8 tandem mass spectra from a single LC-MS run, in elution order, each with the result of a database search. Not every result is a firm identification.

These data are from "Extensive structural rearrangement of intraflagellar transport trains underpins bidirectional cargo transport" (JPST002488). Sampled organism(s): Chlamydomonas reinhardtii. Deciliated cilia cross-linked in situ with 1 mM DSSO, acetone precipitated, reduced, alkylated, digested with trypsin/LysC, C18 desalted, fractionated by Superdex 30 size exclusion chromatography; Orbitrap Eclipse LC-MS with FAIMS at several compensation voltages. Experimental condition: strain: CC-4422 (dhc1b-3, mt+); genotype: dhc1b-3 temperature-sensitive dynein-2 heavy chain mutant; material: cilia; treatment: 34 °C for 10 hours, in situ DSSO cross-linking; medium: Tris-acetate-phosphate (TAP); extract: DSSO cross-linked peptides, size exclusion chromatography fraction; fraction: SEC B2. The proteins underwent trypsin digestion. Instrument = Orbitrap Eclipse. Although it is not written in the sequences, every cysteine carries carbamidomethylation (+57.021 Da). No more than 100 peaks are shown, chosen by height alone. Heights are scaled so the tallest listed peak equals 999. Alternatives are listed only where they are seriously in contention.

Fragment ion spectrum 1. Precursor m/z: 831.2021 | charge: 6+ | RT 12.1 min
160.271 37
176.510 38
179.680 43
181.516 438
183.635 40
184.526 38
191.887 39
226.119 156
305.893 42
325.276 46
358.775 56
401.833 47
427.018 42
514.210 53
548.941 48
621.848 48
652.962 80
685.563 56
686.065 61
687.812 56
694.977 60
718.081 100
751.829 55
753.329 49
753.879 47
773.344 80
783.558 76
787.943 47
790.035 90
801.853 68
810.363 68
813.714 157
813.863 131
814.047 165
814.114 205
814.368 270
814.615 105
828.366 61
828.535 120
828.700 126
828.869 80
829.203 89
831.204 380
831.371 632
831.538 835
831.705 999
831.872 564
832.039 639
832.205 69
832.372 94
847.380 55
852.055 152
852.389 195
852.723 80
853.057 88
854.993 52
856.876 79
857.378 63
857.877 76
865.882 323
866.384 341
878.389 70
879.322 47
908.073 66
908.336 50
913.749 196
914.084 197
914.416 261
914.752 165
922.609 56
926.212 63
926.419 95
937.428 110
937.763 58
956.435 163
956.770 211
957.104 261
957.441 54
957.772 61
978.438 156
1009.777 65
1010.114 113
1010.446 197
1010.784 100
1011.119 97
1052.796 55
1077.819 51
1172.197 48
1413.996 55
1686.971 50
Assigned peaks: no ion series assigned
Putative peptide: no reliable match
Measured neutral mass: 4981.169 Da

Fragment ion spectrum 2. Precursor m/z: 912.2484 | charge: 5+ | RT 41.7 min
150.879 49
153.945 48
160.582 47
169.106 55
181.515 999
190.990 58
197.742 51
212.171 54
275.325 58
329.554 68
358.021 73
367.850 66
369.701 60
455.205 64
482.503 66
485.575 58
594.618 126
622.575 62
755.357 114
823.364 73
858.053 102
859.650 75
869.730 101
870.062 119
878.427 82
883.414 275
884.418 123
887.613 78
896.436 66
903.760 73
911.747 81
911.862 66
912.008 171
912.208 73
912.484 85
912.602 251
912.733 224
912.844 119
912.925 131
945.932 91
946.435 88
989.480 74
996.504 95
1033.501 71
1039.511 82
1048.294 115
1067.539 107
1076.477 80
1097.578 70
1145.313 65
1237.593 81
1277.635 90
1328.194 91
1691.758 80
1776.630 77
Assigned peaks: no ion series assigned
Putative peptide: no peptide assigned
Measured neutral mass: 4556.206 Da

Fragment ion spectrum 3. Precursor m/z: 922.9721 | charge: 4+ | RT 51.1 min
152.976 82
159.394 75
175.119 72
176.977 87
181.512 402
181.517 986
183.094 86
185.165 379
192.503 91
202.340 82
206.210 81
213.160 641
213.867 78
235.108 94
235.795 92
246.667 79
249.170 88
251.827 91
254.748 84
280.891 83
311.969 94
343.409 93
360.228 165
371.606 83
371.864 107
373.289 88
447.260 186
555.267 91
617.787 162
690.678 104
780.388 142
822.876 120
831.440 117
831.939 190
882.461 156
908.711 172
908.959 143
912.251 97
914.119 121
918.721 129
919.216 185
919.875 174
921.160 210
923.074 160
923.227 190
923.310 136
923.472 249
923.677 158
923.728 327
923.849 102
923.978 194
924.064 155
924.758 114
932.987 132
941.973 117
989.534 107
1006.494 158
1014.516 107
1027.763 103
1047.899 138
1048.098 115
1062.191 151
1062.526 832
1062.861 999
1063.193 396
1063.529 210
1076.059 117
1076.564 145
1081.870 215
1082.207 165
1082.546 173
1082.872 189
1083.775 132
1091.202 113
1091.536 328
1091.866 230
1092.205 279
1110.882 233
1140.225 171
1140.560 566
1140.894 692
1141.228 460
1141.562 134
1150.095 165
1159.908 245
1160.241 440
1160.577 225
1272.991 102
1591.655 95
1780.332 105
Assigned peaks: no ion series assigned
Putative peptide: no confident match
Measured neutral mass: 3687.859 Da

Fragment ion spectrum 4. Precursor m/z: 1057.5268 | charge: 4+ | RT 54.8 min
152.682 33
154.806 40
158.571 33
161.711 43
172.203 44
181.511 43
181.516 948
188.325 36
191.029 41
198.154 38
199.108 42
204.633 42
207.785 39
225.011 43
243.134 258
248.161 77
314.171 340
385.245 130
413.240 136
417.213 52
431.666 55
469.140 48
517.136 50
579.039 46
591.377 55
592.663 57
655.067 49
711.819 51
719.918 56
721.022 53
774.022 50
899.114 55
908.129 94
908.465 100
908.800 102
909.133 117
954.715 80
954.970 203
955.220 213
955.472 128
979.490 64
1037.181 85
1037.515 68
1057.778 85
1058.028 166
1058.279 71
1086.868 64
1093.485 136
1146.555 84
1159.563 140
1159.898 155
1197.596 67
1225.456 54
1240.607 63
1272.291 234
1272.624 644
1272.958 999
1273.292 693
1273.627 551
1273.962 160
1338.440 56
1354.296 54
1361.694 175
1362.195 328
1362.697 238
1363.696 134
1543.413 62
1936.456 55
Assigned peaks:
- y2 +TK, 248.161
- y25^2, 1361.694
- y25^3, 908.129
- y35^3, 1272.291
- b2 +LE, 243.134
- b3 +A, 314.171
- b4 +V, 413.240
- a4, 385.245
- y25^3 iso1, 908.465
- y25^3 iso2, 908.800
- y25^3 iso3, 909.133
- y35^3 iso1, 1272.624
- y35^3 iso2, 1272.958
- y35^3 iso3, 1273.292
- y25^2 iso1, 1362.195
- y25^2 iso2, 1362.697
Putative peptide: LEAVPELGYFPSSDPPRGEVCIRGPGLFSGYFGNEALTK 60%
Measured neutral mass: 4226.078 Da

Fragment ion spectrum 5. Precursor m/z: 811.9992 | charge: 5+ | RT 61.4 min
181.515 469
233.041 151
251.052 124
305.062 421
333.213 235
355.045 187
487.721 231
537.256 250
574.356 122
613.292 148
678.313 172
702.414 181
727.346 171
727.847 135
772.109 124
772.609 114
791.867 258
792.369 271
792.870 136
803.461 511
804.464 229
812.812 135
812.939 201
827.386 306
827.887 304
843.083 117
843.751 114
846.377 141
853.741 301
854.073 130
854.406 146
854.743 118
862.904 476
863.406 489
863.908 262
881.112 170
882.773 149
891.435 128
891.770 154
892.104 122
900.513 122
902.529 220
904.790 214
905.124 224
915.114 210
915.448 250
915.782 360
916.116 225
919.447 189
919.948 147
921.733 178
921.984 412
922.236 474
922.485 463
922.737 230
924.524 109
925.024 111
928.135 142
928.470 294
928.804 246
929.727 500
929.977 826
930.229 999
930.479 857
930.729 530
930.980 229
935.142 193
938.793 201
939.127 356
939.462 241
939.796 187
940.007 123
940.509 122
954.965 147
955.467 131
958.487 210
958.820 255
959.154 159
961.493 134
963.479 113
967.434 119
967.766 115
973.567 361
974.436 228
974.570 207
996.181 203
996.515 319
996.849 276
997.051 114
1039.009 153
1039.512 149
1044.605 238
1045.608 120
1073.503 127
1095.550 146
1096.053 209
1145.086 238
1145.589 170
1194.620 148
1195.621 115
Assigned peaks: no ion series assigned
Putative peptide: unidentified
Measured neutral mass: 4054.960 Da

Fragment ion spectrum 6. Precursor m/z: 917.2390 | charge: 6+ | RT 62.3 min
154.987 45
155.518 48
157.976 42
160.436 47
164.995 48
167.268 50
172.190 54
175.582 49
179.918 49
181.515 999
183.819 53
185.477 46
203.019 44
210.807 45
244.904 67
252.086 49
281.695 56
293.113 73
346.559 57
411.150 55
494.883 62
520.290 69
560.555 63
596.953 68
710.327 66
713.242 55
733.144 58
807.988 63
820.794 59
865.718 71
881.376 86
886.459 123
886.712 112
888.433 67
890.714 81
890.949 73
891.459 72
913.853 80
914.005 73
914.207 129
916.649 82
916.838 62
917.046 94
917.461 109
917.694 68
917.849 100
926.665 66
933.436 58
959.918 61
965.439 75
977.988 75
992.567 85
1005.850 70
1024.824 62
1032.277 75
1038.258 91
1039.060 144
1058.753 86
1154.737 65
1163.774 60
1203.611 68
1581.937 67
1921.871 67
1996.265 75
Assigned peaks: no ion series assigned
Putative peptide: unknown
Measured neutral mass: 5497.390 Da

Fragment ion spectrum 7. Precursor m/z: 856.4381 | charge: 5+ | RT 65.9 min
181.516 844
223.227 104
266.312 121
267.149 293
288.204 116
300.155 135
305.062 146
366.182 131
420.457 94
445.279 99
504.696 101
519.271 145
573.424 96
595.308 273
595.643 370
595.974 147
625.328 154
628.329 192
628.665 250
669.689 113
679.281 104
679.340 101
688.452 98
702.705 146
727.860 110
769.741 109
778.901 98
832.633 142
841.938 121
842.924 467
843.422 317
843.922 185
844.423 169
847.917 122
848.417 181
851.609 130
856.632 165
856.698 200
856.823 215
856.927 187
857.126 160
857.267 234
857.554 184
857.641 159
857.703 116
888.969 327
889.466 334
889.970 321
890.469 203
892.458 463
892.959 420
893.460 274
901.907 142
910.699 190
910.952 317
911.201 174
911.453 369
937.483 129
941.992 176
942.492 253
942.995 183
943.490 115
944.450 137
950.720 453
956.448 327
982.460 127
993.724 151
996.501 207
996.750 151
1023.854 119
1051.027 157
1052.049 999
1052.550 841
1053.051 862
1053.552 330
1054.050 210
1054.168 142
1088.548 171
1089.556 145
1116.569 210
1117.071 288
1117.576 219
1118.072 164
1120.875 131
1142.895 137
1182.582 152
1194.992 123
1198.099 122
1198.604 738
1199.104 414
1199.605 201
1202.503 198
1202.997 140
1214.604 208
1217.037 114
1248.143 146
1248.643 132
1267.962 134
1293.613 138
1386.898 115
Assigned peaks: no ion series assigned
Putative peptide: no confident match
Measured neutral mass: 4277.154 Da

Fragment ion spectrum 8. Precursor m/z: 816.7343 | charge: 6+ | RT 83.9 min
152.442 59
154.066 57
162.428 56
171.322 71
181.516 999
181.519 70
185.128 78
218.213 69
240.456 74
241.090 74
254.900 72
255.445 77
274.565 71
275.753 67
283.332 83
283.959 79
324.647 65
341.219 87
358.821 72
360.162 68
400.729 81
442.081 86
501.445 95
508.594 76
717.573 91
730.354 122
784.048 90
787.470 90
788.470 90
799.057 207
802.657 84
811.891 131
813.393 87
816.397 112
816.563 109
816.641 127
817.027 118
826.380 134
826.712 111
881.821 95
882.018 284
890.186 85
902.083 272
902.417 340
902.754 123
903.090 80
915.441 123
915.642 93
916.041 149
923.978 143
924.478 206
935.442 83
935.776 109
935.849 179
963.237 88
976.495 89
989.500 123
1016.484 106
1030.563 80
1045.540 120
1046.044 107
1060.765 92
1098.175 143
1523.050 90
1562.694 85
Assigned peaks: no ion series assigned
Putative peptide: no confident match
Measured neutral mass: 4894.362 Da